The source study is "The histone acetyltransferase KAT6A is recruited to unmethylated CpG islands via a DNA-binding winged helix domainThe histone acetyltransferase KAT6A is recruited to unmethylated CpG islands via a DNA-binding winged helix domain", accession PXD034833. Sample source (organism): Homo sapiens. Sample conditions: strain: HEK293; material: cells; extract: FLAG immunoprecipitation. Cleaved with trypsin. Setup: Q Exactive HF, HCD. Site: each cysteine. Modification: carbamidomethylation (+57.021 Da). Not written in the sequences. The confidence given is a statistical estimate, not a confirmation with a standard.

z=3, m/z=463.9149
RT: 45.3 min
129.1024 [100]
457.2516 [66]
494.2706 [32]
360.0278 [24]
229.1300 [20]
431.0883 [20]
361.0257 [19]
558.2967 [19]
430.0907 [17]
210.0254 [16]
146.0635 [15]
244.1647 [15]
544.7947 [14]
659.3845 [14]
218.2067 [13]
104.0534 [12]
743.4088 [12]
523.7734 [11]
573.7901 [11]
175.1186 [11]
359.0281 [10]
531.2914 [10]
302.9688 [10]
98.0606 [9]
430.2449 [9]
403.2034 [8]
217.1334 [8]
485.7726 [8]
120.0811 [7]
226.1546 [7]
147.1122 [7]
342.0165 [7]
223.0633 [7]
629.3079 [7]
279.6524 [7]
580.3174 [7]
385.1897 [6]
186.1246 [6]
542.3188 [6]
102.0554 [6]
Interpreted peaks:
  104.0534 imm. M
  120.0811 imm. F
  146.0635 a1
  175.1186 y1
  229.1300 y4++
  279.6524 y5++
  385.1897 b3-H2O
  403.2034 b3
  430.2449 internal PFGK
  457.2516 y4
  494.2706 y9++
  531.2914 internal PFGKT
  544.7947 y10++
  558.2967 y5
  629.3079 b5-H2O
  743.4088 y7
Putative peptide: (ac)-MKTPFGKTPGQR
Estimated confidence: highly likely, 95%
Could also be: MK(ac)TPFGKTPGQR (less likely, 5%)
PTMs: acetylation on the N-terminus; Theoretical neutral mass: 1388.7235 Da; Error: -0.4 ppm; Matched intensity: 42%; Bond coverage: 6 of 11; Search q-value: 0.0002; Protein match: Spindlin-1 (SPIN1, Q9Y657); Residues: 1-12; Organism: Homo sapiens; Observed mass: 1388.723 Da; Stretches of unproven order: M1-K2, P4-F5, G6-K7, P9-Q11